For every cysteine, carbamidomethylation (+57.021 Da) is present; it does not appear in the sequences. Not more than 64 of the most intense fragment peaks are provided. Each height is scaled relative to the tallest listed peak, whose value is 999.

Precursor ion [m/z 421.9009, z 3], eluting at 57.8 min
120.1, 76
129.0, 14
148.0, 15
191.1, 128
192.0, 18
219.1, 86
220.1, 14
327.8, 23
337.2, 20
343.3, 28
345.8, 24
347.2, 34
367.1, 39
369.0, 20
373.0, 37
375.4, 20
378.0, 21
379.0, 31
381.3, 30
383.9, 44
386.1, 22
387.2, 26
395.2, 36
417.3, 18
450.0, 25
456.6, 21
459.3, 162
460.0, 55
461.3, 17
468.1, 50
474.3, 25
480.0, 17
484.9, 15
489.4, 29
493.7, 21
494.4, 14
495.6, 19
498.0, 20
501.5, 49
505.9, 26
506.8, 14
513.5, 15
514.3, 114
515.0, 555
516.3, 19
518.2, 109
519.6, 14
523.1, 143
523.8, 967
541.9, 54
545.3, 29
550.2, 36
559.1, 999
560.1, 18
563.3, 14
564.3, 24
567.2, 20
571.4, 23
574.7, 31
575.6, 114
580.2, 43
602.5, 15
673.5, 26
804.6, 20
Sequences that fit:
- FAQLMAKRVAE | confident, 99%
Molecular formula: C56H94N16O15S; Monoisotopic mass: 1262.6805 Da; Share of listed intensity explained: 36%; Backbone bonds with an ion: 3 of 10; Precursor neutral mass: 1262.681 Da
Identified fragments:
* 559.1 = y10(2+) or b10(2+)
* 459.3 = y8(2+)
* 523.1 = y9(2+) or b9(2+)
* 191.1 = a2
* 514.3 = b9-H2O(2+) or y9-H2O(2+)
* 219.1 = y2 or b2
* 347.2 = b3
* 673.5 = y6
* 474.3 = y4
* 337.2 = y6(2+)

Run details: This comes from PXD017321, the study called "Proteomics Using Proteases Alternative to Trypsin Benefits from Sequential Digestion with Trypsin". Biological source: Schizosaccharomyces pombe OY26. Cells lysed in RIPA with protease inhibitors, short in-gel run on 4-12% Bis-Tris gel, reduction/alkylation, in-gel digestion (AspN or GluC, 16 h), C18 StageTip desalting; nanoLC C18 110 min gradient, Orbitrap Elite, top-20 CID in ion trap. Recorded for this sample: strain: oy26; material: whole cell lysate; extract: in-gel digest with GluC. Digested with Glu-C. The peptide ions were fragmented by CID; the mass spectrometer was LTQ Orbitrap Elite. Fragment tolerance: 0.5 m/z.